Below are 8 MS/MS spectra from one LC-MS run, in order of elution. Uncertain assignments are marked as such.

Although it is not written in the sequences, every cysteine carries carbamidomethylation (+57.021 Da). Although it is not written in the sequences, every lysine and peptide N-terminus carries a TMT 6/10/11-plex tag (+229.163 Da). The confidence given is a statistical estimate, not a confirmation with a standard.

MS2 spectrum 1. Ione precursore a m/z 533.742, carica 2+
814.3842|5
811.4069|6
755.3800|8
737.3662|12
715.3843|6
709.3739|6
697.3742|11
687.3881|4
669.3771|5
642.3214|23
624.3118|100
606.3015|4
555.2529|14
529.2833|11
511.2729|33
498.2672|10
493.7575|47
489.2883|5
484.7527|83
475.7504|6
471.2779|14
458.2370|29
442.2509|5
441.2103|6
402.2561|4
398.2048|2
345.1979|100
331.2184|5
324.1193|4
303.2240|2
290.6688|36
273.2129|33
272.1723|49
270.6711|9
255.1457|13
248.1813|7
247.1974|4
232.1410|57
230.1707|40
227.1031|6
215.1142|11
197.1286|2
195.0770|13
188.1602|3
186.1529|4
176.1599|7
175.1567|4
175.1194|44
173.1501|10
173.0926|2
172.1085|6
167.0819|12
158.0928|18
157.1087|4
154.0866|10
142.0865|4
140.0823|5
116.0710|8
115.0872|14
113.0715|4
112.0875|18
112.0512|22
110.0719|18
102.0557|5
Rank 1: DPS(ph)PEGR (favoured, 80%)
Precursor neutral mass: 1065.469 Da
Annotated peaks: {"y1 +R": 175.1194, "y2 +G": 232.1410, "y4 +PE": 458.2370, "b1 +D": 345.1979, "b2 +P": 442.2509, "y1-H2O": 157.1087, "y1-NH3": 158.0928, "y2-NH3": 215.1142, "y4-NH3": 441.2103, "y6-H3PO4": 624.3118, "b3-H3PO4": 511.2729, "b5-H3PO4": 737.3662, "p-H3PO4^2": 484.7527, "PE internal": 227.1031, "Imm-E": 102.0557, "Imm-R-NH3": 112.0875, "cleaved tag": 230.1707}

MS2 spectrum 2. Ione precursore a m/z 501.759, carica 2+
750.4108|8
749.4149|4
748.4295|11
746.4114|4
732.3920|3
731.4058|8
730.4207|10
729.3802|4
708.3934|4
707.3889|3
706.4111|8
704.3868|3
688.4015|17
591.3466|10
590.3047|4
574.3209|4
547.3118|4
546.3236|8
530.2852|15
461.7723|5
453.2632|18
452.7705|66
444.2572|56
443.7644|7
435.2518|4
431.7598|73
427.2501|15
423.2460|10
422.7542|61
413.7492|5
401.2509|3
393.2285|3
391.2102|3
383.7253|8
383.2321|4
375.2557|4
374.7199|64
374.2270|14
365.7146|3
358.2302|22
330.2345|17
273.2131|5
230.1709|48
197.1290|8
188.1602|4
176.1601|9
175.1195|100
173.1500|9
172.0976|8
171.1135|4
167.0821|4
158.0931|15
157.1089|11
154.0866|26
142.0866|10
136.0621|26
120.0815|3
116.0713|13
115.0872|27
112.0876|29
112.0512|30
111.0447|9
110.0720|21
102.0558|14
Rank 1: unassigned
Precursor neutral mass: 1001.503 Da

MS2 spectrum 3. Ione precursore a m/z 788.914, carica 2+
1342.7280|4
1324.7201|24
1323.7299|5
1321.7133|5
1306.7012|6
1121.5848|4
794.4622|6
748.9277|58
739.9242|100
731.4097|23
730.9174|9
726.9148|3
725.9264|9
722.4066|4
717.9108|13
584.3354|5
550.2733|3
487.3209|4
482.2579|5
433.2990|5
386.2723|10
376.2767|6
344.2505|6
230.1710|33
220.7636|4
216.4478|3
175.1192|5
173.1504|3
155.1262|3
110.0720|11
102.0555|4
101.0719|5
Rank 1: RES(ph)TPTYGK (uncertain, 55%) / REST(ph)PTYGK (outside chance, 35%)
Source protein: Connector enhancer of kinase suppressor of ras 2 (Cnksr2, Q80YA9) | Precursor neutral mass: 1575.813 Da
Annotated peaks, taking the likeliest candidate: {"y1 +K": 376.2767, "y2 +G": 433.2990, "y5 +PTY": 794.4622, "b1 +R": 386.2723, "b3-H3PO4": 584.3354, "a2": 487.3209, "p-H3PO4^2": 739.9242, "Imm-E": 102.0555, "cleaved tag": 230.1710}

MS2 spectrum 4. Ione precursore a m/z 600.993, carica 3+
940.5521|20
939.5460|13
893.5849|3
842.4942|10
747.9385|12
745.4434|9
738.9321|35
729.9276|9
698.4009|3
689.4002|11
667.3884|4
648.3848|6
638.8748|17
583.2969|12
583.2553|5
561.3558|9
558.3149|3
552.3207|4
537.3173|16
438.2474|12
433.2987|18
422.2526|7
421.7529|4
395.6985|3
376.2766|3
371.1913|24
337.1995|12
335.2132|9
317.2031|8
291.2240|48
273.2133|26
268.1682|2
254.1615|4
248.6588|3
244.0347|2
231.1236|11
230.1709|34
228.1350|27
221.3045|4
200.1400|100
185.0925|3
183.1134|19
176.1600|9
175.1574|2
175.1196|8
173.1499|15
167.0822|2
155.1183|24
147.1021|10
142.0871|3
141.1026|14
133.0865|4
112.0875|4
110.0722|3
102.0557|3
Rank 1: unassigned
Precursor neutral mass: 1799.957 Da

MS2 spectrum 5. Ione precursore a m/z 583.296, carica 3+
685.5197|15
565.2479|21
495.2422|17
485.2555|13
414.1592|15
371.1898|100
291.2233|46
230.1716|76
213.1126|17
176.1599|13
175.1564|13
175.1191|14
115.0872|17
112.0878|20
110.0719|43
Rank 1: no confident match
Precursor neutral mass: 1746.866 Da

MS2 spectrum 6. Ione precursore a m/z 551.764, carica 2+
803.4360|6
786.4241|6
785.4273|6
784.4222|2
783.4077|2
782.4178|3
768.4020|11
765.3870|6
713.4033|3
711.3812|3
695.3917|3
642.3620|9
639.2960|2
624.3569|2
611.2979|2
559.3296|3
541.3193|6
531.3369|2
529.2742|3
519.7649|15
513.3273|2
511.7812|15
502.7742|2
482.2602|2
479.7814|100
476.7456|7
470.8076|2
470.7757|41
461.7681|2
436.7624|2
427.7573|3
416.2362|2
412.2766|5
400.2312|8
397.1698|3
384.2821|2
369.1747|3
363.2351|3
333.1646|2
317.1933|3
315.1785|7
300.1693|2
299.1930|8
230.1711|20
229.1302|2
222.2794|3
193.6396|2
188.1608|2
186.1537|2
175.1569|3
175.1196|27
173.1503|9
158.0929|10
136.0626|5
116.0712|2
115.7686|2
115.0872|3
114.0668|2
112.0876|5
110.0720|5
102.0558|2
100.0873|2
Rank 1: S(ph)LEM(ox)AAR (favoured, 75%)
Precursor neutral mass: 1101.513 Da
Annotated peaks: {"y1 +R": 175.1196, "y3 +AA": 317.1933, "b1 +S(ph)": 397.1698, "b3 +LE": 639.2960, "y1-NH3": 158.0929, "y2-NH3": 229.1302, "y3-NH3": 300.1693, "y4-CH4SO": 400.2312, "y5-CH4SO": 529.2742, "b2-H3PO4": 412.2766, "b3-H3PO4": 541.3193, "a1": 369.1747, "a2": 482.2602, "a3": 611.2979, "p-H3PO4^2": 502.7742, "p-CH4SO^2": 519.7649, "Imm-E": 102.0558, "Imm-R-NH3": 112.0876, "cleaved tag": 230.1711}

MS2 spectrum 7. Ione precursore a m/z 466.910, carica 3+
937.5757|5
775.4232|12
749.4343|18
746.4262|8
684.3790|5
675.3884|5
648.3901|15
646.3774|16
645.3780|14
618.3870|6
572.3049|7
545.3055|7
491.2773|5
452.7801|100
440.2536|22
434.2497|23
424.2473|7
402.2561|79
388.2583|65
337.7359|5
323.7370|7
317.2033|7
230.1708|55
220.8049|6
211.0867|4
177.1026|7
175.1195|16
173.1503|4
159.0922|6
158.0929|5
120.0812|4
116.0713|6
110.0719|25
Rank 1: unidentified
Precursor neutral mass: 1397.708 Da

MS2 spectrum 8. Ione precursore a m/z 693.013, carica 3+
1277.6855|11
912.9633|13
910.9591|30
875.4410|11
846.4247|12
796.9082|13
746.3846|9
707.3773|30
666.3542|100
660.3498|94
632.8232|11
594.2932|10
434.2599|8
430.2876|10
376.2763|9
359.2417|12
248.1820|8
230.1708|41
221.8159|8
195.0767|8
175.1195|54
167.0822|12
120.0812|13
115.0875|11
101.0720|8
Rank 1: unknown
Precursor neutral mass: 2076.017 Da

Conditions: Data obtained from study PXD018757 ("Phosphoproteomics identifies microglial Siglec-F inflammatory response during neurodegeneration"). The analysed material came from Mus musculus. Sample details: method: TMT labelled, phosphopeptide enrichment, LC-MS/MS. The peptides come from proteins digested with trypsin. Precursor fragmentation: HCD.